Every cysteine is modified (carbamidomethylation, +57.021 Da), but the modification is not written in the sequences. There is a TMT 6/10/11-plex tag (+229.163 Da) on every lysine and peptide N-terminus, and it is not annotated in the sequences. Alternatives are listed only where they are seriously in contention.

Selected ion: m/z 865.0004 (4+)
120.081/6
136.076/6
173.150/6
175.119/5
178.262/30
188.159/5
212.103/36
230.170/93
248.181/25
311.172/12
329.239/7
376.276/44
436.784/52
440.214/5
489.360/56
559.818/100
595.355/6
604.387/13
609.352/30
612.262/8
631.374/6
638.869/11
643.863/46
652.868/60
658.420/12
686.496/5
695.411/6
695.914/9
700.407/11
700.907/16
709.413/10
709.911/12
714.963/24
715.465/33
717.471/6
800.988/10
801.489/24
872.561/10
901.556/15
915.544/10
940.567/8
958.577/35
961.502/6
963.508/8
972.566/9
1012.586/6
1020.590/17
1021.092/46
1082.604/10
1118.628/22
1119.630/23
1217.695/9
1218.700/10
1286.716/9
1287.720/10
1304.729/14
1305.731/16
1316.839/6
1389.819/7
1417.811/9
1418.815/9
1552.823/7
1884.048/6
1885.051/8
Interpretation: VKADMDVSLPNVEGDLKGPSLDIK
Certainty: 0.99
Formula: C142[13C]16H266N32[15N]4O46S | Precursor mass error: +0.1 ppm | Matched intensity: 78% | Bonds covered: 16 of 23 | Order not fixed by the main ion series: A3-D4, M5-D6, P10-E13, G14-D15, P19-S20
Assignments:
y1	376.276
y2	489.360
y3	604.387
y4	717.471
y6	901.556
y7	958.577
y8++	658.420
y9++	714.963
y11++	800.988
y15++	1020.590
b1	329.239
b2	686.496
b4	872.561
b4++	436.784
b6	1118.628
b6++	559.818
b7	1217.695
b7++	609.352
b8	1304.729
b8++	652.868
b9	1417.811
b9++	709.413
y7-H2O	940.567
y19-H2O++	1218.700
b8-H2O	1286.716
b8-H2O++	643.863
b9-H2O++	700.407
a9	1389.819
int. PN	212.103
int. PNV	311.172
int. PNVE	440.214
int. PNVEGD	612.262
whole tag	230.170
b9-H2O++ iso1	700.907
b9++ iso1	709.911
y9++ iso1	715.465
b6 iso1	1119.630
b8-H2O iso1	1287.720
b8 iso1	1305.731
b9 iso1	1418.815

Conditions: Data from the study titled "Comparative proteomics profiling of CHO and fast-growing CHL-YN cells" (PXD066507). Sample from Cricetulus griseus. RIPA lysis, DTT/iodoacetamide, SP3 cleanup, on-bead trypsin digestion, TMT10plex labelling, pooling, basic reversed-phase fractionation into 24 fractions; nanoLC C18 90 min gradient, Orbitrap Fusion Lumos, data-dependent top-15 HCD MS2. Experimental condition: tmt channels: CHO-K1-IgG cells, CHL-YN-IgG cells, lung tissue (triplicates); fraction: 12. The proteins were cleaved with trypsin. For these measurements the instrument was Orbitrap Fusion Lumos and fragmentation was done by HCD.